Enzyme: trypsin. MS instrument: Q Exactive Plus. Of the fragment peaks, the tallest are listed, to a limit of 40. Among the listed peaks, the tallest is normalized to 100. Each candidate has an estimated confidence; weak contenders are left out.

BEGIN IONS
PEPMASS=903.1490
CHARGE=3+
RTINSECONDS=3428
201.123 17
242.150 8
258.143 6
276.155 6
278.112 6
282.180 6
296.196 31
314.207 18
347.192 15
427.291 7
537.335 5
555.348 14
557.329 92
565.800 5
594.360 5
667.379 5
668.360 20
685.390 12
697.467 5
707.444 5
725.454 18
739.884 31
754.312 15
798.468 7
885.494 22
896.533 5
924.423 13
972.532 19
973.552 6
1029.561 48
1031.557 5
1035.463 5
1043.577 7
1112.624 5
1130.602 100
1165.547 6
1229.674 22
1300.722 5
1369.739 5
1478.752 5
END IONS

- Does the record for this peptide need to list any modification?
  No reportable modification.

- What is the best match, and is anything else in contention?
  ISILQGIGNFSYNAVTGSSIQPLAEK (99%)

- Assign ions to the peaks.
  1130.602 (b11) | 557.329 (y5) | 1029.561 (y10) | 296.196 (b3-H2O) | 1229.674 (y12) | 885.494 (y8) | 668.360 (y6-NH3) | 972.532 (y9) | 725.454 (b7) | 314.207 (b3) | 201.123 (b2) | 347.192 (y3) | 555.348 (b5) | 685.390 (y6) | 242.150 (int LQ) | 798.468 (y7) | 427.291 (b4) | 1043.577 (b10) | 276.155 (y2) | 282.180 (int PLA) | 258.143 (y2-H2O) | 278.112 (int YN) | 667.379 (y6-H2O) | 1478.752 (b14) | 707.444 (b7-H2O) | 1112.624 (b11-H2O) | 537.335 (b5-H2O) | 594.360 (b6-H2O) | 1300.722 (y13) | 565.800 (y11²⁺) | 896.533 (b9)

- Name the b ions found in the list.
  b2, b3, b4, b5, b7, b9, b10, b11 and b14.